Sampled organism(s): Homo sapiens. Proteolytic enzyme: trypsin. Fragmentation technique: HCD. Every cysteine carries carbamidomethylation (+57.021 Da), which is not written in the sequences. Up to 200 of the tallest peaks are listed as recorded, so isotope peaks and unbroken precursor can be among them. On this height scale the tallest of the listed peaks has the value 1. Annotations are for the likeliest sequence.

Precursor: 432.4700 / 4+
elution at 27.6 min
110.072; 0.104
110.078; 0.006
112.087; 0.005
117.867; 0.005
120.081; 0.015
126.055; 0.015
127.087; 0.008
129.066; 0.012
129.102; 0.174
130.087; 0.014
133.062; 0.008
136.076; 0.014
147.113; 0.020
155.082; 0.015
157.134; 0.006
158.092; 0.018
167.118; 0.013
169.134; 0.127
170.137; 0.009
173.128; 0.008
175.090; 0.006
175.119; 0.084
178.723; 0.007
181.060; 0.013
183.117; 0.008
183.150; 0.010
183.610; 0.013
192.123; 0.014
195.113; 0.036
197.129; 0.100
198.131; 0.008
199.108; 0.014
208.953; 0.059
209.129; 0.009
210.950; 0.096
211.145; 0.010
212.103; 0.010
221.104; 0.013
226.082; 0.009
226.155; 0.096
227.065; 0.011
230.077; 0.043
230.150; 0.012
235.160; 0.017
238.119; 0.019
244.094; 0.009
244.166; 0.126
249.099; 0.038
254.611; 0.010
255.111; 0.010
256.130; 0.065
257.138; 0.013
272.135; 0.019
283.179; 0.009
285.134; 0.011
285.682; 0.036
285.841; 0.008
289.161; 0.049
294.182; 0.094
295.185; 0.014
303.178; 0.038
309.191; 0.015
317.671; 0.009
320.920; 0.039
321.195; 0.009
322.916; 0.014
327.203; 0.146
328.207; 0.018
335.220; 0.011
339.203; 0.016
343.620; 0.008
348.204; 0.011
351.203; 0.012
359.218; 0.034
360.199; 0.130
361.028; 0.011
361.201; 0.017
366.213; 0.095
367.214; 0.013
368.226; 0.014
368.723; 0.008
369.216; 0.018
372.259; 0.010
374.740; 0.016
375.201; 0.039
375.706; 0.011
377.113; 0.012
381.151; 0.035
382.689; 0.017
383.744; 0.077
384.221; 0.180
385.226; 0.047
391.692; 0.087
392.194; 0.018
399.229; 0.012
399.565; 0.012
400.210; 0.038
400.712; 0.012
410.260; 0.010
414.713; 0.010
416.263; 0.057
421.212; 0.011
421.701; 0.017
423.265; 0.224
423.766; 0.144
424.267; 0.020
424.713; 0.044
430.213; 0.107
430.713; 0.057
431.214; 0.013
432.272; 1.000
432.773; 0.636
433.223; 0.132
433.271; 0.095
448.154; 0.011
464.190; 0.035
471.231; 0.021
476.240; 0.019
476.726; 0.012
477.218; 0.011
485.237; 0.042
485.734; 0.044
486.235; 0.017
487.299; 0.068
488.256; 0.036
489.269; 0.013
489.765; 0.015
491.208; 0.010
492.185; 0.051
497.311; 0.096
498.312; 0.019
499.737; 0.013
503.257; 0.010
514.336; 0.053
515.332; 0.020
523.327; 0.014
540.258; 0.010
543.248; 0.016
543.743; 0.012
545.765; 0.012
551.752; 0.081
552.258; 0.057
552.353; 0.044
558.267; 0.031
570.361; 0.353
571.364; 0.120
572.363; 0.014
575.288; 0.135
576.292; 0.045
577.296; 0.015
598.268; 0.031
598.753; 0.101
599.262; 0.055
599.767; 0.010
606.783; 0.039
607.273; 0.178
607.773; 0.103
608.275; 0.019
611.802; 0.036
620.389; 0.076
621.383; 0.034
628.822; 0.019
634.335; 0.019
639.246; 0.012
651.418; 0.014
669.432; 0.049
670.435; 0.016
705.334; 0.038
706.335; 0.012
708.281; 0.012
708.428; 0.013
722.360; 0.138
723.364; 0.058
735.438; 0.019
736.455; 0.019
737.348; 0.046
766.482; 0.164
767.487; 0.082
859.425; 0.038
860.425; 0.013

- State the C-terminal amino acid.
  That is arginine (R).

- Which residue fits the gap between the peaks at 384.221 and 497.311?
  They sit 113.090 apart, and that matches leucine or isoleucine (L/I) (residue mass 113.084).

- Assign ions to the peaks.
  y1 (175.119) | y2 (289.161) | y3 (360.199) | y4 (488.256) | y5 (575.288) | y6 (722.360) | y7 (859.425) | y7²⁺ (430.213) | y9²⁺ (551.752) | b2 (226.155) | b3 (283.179) | b4 (384.221) | b5 (497.311) | b9²⁺ (503.257) | y1-NH3 (158.092) | y2-NH3 (272.135) | y4-NH3 (471.231) | y5-NH3 (558.267) | y6-NH3 (705.334) | y7-H2O²⁺ (421.212) | y7-NH3²⁺ (421.701) | y8-H2O²⁺ (485.237) | y8-NH3²⁺ (485.734) | y9-NH3²⁺ (543.248) | y10-H2O²⁺ (606.783) | y10-NH3²⁺ (607.273) | b2-NH3 (209.129) | b4-H2O (366.213) | b4-H2O²⁺ (183.610) | b11-NH3²⁺ (611.802) | prec³⁺ (576.292) | int. PGT-H2O (238.119) | int. PGT (256.130) | int. DQH (381.151) | immonium H (110.072) | immonium R-NH3 (112.087) | immonium F (120.081) | y3 13C (361.201) | b4-H2O 13C (367.214) | b4 13C (385.226) | y7²⁺ 13C (430.713) | y7²⁺ 13C2 (431.214) | y8-NH3²⁺ 13C (486.235) | b5 13C (498.312) | y9²⁺ 13C (552.258) | y10-NH3²⁺ 13C (607.773) | y10-NH3²⁺ 13C2 (608.275) | y6-NH3 13C (706.335) | y6 13C (723.364) | y7 13C (860.425)

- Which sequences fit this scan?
  KPGTLQDQHFSQANR (confidence 99%)
Apparently also in the isolation window: PPVPTKPK (2+, m/z 432.27): y1 (147.113) | b2 (195.113) | y2 (244.166) | b3 (294.182) | y3 (372.259) | y5 (570.361) | y6 (669.432) | y7 (766.482)